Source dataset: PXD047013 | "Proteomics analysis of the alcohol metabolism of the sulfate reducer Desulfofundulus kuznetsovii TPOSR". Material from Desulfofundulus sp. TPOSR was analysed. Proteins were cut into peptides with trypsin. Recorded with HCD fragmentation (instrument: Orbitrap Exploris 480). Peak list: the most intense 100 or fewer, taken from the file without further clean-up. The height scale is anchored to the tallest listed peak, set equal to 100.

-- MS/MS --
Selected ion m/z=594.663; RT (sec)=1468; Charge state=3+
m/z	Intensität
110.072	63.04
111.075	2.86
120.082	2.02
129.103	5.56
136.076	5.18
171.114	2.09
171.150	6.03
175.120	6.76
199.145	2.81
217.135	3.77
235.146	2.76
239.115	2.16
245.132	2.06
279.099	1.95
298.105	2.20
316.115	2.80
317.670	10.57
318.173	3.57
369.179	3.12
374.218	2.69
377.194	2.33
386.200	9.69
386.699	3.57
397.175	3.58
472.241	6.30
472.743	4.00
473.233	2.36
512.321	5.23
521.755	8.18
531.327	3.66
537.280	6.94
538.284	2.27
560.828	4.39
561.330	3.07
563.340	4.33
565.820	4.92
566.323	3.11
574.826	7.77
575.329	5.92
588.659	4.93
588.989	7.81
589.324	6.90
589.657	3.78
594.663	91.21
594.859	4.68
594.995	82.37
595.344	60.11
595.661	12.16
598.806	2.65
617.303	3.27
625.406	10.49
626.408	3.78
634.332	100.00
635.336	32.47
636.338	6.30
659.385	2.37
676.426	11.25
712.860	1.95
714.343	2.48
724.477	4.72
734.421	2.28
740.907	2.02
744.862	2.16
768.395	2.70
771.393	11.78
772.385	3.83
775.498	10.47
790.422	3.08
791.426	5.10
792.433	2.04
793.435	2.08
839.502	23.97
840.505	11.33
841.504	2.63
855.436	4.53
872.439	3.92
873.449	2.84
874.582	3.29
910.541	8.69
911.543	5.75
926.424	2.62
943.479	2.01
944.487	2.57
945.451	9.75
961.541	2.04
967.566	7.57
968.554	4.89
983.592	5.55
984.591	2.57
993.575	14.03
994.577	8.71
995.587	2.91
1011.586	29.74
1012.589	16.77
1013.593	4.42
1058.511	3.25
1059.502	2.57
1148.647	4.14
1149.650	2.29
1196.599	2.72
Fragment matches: 175.120 -> y1, 374.218 -> y3, 537.280 -> y4, 634.332 -> y5, 317.670 -> y5++, 771.393 -> y6, 386.200 -> y6++, 872.439 -> y7, 943.479 -> y8, 472.241 -> y8++, 1058.511 -> y9, 512.321 -> b4, 625.406 -> b5, 724.477 -> b6, 839.502 -> b7, 910.541 -> b8, 1011.586 -> b9, 1148.647 -> b10, 574.826 -> b10++, 617.303 -> y5-NH3, 993.575 -> b9-H2O, 565.820 -> b10-H2O++, 983.592 -> a9, 588.659 -> precursor-H2O+++, 588.989 -> precursor-NH3+++, 594.663 -> precursor+++, 239.115 -> internal TH, 110.072 -> imm H, 136.076 -> imm Y, 111.075 -> imm H iso1, 318.173 -> y5++ iso1, 386.699 -> y6++ iso1, 472.743 -> y8++ iso1, 538.284 -> y4 iso1, 566.323 -> b10-H2O++ iso1, 575.329 -> b10++ iso1, 589.324 -> precursor-NH3+++ iso1, 589.657 -> precursor-NH3+++ iso2, 594.995 -> precursor+++ iso1, 626.408 -> b5 iso1, 635.336 -> y5 iso1, 636.338 -> y5 iso2, 840.505 -> b7 iso1, 841.504 -> b7 iso2, 873.449 -> y7 iso1, 911.543 -> b8 iso1, 984.591 -> a9 iso1, 994.577 -> b9-H2O iso1, 995.587 -> b9-H2O iso2, 1012.589 -> b9 iso1, 1013.593 -> b9 iso2, 1149.650 -> b10 iso1
Candidate peptides:
  RIELLVDATHPYAQR (high, 99%)
Share of listed intensity explained: 74%
Bonds covered: 10 of 14
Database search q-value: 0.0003
Order not fixed by the main ion series: R1-L4, A13-Q14